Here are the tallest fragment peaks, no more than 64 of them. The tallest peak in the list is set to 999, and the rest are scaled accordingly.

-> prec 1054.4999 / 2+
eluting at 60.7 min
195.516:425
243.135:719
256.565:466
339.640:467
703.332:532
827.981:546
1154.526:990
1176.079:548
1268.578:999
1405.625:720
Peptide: IEIEAFHNGEDFSETLTR [60%]; alternatively anything else [40%]
Matched peaks:
- b2, 243.135
- y12++, 703.332
- y10, 1154.526
- y11, 1268.578
- y12, 1405.625

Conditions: The sample was taken from Aspergillus brasiliensis CBS 101740. Recorded for this sample: strain: CBS 101740; material: conidia; treatment: pulsed light; dose: 1.24 J/cm2. Digested with trypsin. Tandem mass spectra were obtained on Q Exactive HF.